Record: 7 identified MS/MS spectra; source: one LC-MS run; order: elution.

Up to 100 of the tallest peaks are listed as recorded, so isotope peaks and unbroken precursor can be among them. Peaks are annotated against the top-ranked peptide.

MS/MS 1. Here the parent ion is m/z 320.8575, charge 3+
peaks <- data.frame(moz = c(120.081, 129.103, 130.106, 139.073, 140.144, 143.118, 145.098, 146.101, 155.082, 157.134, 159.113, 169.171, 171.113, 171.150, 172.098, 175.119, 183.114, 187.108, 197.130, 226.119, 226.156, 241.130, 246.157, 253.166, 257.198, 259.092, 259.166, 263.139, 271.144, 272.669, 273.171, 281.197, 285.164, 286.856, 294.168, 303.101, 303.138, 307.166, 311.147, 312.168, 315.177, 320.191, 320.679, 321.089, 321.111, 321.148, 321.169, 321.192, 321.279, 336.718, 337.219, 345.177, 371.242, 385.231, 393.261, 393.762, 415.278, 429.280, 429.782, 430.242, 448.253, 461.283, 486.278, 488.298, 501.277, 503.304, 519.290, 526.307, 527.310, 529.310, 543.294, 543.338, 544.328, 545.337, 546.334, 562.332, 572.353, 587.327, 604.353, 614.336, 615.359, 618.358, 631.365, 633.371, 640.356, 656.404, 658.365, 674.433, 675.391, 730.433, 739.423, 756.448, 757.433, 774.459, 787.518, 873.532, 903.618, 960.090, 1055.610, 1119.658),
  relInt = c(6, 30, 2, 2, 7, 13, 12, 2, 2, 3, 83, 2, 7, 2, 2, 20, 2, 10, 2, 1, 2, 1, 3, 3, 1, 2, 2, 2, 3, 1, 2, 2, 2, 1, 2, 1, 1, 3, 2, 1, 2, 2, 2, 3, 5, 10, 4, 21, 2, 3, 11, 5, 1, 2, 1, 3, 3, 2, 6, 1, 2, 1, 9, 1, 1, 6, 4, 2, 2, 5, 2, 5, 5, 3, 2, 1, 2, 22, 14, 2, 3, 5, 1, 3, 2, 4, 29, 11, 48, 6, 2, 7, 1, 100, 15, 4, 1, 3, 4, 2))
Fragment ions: 774.459: y7, 159.113: a2, 675.391: y6, 658.365: y6-17, 587.327: y5-17, 175.119: y1, 604.353: y5, 143.118: int(VA-28), 187.108: b2, 486.278: y4-17, 171.113: int(VA), 756.448: y7-18, 503.304: y4, 873.532: y8, 246.157: y2, 294.168: y5-17^2, 385.231: y3-17, 430.242: int(ATTR), 757.433: y7-17
Ranked matches:
1. SVVATTRAR (high)
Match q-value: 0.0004 | Residues whose order the peaks leave open: T6-R7

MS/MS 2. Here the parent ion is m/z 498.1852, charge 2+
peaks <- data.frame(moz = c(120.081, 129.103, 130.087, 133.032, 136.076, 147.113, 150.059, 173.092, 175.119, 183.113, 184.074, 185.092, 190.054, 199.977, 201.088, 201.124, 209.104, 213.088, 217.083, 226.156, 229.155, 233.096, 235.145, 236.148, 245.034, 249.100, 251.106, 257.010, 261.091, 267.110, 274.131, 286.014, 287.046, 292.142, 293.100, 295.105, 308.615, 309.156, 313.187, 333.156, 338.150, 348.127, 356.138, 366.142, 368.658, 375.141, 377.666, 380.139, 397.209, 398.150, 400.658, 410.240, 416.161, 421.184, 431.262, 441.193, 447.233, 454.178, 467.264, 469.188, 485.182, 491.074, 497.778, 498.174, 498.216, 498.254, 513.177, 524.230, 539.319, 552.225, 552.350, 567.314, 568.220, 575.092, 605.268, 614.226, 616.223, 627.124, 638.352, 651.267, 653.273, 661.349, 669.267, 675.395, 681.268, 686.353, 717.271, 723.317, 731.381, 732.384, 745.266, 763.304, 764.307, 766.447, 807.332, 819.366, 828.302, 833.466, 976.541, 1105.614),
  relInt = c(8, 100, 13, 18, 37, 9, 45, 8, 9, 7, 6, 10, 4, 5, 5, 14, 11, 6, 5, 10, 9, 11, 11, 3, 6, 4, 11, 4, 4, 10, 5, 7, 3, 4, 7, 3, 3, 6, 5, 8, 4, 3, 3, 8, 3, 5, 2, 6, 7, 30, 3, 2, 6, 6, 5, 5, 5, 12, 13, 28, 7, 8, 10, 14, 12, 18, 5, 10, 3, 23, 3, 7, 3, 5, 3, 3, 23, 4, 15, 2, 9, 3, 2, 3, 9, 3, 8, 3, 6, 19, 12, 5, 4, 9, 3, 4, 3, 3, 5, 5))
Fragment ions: 150.059: y1, 398.150: b3, 469.188: b4, 552.225: b5-64, 616.223: b5, 745.266: b6, 251.106: y2, 233.096: a2, 681.268: b6-64, 717.271: y6-18, 485.182: int(EHAM(ox)), 380.139: b3-18, 441.193: a4, 261.091: b2, 828.302: b7-18, 356.138: int(HAM(ox)), 308.615: b5^2
Ranked matches:
1. MEHAM(ox)ETM (high)
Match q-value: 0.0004 | Residues whose order the peaks leave open: M1-E2

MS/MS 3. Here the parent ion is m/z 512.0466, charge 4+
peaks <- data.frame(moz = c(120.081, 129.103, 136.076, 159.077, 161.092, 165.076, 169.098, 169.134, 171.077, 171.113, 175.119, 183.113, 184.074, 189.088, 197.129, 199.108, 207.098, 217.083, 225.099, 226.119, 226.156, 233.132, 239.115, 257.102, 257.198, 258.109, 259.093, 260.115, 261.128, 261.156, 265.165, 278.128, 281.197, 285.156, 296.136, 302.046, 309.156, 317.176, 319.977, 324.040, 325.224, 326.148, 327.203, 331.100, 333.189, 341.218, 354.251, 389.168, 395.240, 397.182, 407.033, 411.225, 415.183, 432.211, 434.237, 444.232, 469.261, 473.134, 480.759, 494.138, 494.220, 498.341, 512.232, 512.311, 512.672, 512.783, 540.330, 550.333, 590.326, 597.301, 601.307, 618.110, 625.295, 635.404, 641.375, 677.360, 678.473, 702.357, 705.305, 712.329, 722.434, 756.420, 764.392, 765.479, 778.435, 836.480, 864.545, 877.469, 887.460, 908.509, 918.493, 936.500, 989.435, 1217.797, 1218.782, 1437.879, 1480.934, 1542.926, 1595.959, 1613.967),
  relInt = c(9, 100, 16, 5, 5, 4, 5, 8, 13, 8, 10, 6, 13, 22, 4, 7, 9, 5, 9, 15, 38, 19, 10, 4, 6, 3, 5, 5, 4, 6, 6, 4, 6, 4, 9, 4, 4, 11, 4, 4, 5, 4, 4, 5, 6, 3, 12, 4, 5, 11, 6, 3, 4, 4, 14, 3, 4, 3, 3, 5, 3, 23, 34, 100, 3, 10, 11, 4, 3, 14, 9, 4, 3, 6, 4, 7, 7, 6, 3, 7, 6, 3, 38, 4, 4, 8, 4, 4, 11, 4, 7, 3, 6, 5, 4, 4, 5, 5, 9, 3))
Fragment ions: 189.088: y2-18, 397.182: b4, 1595.959: b14-18, 296.136: b3, 207.098: y2, 918.493: b8-18, 159.077: b2, 432.211: y4, 278.128: b3-18, 641.375: y6-18, 415.183: y4-17, 550.333: y14^3, 908.509: a8, 936.500: b8, 1613.967: b14, 756.420: y7
Ranked matches:
1. ASHTPKKWPKKPKVPQST (fairly high)
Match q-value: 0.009 | Residues whose order the peaks leave open: A1-S2, P5-W8, P9-K11, P12-V14, P15-Q16, S17-T18

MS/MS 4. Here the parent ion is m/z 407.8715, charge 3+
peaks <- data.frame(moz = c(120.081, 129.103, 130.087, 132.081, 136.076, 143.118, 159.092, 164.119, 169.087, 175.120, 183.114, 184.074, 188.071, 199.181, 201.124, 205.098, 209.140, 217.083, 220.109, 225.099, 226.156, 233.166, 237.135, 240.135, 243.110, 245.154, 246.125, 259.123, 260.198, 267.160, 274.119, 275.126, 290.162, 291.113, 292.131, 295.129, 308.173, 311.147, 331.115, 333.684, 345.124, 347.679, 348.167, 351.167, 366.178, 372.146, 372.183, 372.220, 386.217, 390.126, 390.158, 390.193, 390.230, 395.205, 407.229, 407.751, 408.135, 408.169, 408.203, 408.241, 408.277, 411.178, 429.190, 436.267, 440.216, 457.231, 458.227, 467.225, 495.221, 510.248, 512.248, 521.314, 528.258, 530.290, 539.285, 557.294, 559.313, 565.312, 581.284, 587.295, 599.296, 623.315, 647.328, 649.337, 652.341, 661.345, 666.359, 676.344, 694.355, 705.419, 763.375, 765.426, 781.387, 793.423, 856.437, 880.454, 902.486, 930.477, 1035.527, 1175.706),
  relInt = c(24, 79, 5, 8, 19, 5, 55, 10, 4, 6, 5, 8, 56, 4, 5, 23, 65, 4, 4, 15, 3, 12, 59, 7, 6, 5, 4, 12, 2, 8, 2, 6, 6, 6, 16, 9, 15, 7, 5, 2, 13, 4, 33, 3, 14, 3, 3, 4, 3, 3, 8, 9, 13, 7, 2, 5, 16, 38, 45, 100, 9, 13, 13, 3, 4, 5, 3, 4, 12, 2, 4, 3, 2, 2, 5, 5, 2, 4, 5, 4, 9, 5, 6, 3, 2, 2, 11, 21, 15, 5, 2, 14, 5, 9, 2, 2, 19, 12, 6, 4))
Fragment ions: 209.140: a2, 237.135: b2, 159.092: imm W, 348.167: b3-18, 205.098: y1, 676.344: b6-18, 902.486: a8, 292.131: y2, 694.355: b6, 225.099: int(HS), 308.173: int(AVH), 765.426: a7, 366.178: b3, 429.190: y3, 411.178: y3-18, 930.477: b8, 495.221: b4, 666.359: a6, 793.423: b7, 599.296: y5, 395.205: int(AVHS), 581.284: y5-18, 457.231: b8-17^2, 623.315: b5, 347.679: b6^2, 467.225: a4, 436.267: int(KAVH), 458.227: int(EEKA), 274.119: y2-18, 528.258: y4, 510.248: y4-18, 856.437: y7
Ranked matches:
1. HVEEKAVHSW (high)
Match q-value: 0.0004 | Residues whose order the peaks leave open: H1-V2

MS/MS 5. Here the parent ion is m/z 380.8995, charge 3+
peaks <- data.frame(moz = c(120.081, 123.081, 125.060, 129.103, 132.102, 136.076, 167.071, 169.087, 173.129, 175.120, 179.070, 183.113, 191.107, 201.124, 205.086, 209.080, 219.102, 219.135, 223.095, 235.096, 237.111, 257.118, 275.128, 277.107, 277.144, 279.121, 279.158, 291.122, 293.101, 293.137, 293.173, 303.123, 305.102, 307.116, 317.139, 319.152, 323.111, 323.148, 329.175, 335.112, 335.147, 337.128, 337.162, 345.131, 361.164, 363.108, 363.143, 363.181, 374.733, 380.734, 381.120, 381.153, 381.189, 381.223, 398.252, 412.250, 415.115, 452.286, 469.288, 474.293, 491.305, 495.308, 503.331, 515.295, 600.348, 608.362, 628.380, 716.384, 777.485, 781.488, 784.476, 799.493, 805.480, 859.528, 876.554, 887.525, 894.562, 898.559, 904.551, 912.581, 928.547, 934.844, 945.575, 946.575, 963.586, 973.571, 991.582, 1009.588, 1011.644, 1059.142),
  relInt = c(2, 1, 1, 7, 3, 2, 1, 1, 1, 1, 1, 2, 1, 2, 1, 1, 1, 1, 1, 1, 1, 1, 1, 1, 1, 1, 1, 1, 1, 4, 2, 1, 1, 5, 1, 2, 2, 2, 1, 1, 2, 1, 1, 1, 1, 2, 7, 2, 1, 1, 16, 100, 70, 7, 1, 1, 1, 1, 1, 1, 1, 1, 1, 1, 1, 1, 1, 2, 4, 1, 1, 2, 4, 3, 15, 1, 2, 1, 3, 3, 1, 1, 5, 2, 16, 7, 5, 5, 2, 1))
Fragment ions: 1009.588: b9, 991.582: b9-18, 805.480: b7-18, 912.581: y8, 132.102: y1, 904.551: b8-18, 1011.644: y9, 894.562: y8-18, 201.124: a2, 219.135: y2, 374.733: b6-18^2, 628.380: y6, 784.476: y7, 495.308: b4-18, 412.250: b7^2
Ranked matches:
1. EVKRPRGVSL (high)
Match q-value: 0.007 | Residues whose order the peaks leave open: P5-G7

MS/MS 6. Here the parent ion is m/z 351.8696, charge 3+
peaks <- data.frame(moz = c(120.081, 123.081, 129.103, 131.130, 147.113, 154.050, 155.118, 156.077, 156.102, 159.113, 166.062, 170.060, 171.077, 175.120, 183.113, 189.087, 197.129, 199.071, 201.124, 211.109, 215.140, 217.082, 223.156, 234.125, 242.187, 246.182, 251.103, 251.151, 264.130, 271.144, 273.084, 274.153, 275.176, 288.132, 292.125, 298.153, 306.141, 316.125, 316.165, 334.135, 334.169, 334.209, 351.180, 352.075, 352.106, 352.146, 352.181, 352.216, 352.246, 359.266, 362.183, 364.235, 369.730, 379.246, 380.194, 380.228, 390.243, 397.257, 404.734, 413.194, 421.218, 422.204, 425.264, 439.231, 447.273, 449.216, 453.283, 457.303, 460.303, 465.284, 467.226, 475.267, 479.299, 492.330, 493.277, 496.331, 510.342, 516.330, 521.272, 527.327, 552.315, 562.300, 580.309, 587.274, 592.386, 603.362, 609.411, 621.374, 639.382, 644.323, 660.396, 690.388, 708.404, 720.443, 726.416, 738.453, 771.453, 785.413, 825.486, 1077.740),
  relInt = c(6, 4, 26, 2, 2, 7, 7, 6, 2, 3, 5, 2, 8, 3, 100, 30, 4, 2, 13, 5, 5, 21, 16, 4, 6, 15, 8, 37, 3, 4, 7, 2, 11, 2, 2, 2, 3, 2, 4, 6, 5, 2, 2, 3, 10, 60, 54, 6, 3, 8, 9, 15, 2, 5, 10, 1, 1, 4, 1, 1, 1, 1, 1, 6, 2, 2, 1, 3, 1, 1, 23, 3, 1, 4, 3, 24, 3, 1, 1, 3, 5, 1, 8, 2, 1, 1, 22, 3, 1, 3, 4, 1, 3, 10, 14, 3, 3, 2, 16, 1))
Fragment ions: 496.331: y4, 609.411: y5, 825.486: y7, 246.182: y2, 201.124: a2, 720.443: y6-18, 359.266: y3, 211.109: b2-18, 738.453: y6, 369.730: y6^2, 479.299: y4-17, 404.734: y7-17^2, 592.386: y5-17
Ranked matches:
1. EVSEIHIKV (high)
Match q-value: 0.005 | Residues whose order the peaks leave open: E1-V2, K8-V9

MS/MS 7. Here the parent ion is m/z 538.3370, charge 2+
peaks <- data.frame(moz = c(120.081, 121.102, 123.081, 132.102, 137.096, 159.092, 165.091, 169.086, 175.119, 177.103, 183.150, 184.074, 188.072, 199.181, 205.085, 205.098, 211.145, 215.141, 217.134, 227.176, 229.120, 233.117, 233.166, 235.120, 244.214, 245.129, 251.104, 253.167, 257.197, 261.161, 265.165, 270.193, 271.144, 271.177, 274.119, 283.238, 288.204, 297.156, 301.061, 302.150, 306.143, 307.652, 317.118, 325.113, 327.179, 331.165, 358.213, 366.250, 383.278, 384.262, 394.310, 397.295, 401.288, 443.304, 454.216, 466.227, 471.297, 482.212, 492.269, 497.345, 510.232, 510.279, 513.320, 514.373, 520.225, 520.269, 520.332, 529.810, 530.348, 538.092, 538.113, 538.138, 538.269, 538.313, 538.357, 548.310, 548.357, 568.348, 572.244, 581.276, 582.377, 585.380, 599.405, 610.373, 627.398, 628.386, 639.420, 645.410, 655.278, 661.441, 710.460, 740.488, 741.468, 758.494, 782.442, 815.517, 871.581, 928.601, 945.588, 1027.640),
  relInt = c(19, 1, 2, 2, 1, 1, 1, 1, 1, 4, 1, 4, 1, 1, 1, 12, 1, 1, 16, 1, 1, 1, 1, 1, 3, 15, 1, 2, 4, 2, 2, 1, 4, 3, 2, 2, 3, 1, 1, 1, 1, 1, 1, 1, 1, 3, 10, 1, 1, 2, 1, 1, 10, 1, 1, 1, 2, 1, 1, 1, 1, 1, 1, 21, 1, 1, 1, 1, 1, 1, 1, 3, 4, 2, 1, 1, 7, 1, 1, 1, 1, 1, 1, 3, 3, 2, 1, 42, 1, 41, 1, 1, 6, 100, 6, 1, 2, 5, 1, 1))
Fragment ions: 758.494: y6, 661.441: y5, 514.373: y4, 120.081: imm F, 217.134: int(PF-28), 245.129: int(PF), 205.098: b2, 358.213: int(IPF), 401.288: y3, 741.468: y6-17, 928.601: y8, 177.103: a2, 627.398: int(PFLLR), 271.177: y2-17, 288.204: y2, 471.297: int(IPFL), 132.102: y1, 261.161: int(FL), 871.581: y7, 384.262: y3-17, 183.150: int(IP-28), 497.345: y4-17, 211.145: int(IP), 233.166: int(FL-28), 530.348: int(FLLR), 227.176: int(LL), 270.193: y2-18, 199.181: int(LL-28), 383.278: y3-18
Ranked matches:
1. FGIPFLLRI (high)
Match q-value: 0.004 | Residues whose order the peaks leave open: none

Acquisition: The biological source of the sample is Homo sapiens. Proteogenomic study of the MHC class I immunopeptidome of primary non-small cell lung cancer tumors, using sample-specific RNA-seq databases to identify MHC I-associated peptides and classify them as mutated or unmutated tumor antigens. All runs are tumor samples from individual patients, some injected twice, with no treatment or control groups. Experimental condition: material: lung tumor tissue; clinical group: non-small cell lung carcinoma; extract: MHC class I immunoprecipitation (W6/32), eluted peptides. Digestion: none; peptides measured without protease treatment. Mass spectrometer used: orbitrap.